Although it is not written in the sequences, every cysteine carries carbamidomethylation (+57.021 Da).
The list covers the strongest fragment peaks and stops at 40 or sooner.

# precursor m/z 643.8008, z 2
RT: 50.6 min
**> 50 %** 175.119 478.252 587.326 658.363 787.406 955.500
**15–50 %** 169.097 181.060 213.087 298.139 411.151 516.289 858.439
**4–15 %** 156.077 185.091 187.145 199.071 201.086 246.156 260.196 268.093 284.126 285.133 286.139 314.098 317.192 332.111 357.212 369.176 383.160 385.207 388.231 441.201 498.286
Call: ESDPAEAAQAAAR
Reliability: very strong, 99%
Chemical formula: C51H83N17O22 | Calculated mass: 1285.5899 Da | Precursor error: -2.2 ppm | Intensity explained: 83% | Source protein: Peptidase M23 domain-containing protein (SPO3811, Q5LLW0) | Residues: 21-33 | Protein's organism: Ruegeria pomeroyi | Observed mass: 1285.587 Da | Order not shown by the fragments: E1-D3
Annotation: 658.363 y7; 587.326 y6; 955.500 y10; 787.406 y8; 478.252 y10 2+; 175.119 y1; 858.439 y9; 298.139 PAE internal; 411.151 b4-H2O; 516.289 y5; 213.087 DP internal; 169.097 PA internal; 388.231 y4; 369.176 PAEA internal; 317.192 y3; 246.156 y2; 314.098 b3-H2O; 201.086 AE internal; 185.091 DP-CO internal; 284.126 DPA internal; 332.111 b3; 199.071 b2-H2O

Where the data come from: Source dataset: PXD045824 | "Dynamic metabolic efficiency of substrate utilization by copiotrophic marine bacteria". Organisms in this study: Alteromonas macleodii and Ruegeria pomeroyi DSS-3. Digestion protease: trypsin. Instrument for these spectra: Orbitrap Fusion.